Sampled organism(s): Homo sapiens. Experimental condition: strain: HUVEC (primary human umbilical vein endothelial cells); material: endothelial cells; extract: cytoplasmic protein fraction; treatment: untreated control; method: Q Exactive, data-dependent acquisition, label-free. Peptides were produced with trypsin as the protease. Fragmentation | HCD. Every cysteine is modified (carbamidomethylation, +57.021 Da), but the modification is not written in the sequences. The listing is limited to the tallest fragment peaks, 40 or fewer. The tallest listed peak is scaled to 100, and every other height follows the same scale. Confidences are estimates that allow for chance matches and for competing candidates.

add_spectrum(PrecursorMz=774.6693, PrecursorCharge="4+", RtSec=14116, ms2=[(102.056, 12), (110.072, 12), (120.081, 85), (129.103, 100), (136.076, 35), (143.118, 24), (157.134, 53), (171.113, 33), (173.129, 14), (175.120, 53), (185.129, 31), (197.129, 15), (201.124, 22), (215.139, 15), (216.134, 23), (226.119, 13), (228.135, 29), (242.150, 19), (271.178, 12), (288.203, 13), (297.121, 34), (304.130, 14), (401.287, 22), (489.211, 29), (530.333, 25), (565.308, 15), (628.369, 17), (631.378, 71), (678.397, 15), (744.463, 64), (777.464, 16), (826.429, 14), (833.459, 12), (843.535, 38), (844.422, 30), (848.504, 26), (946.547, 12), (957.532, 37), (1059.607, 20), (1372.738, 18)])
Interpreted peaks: 102.056 [E immonium] | 120.081 [F immonium] | 143.118 [internal LG-28] | 157.134 [a2] | 171.113 [internal LG] | 173.129 [internal VT-28] | 175.120 [y1] | 185.129 [b2] | 197.129 [internal LT-18] | 201.124 [internal VT] | 215.139 [internal LT] | 216.134 [internal SK] | 228.135 [internal LGG] | 271.178 [y2-17] | 288.203 [y2] | 401.287 [y3] | 530.333 [y4] | 628.369 [b6] | 631.378 [y5] | 744.463 [y6] | 826.429 [y14(2+)] | 843.535 [y7] | 957.532 [b9] | 1059.607 [y9] | 1372.738 [y12-64]
Assignment: ALTDKVTDLLGGLFSKTEM[+15.9949]SEVLTEILR
How sure: 90%
PTMs: oxidation on M19
Elemental formula: C136H231N33O46S
Backbone bonds with an ion: 12 of 27
From protein: Mitochondrial import inner membrane translocase subunit TIM44 (TIMM44, O43615)
Location: 278-305
Taxon: Homo sapiens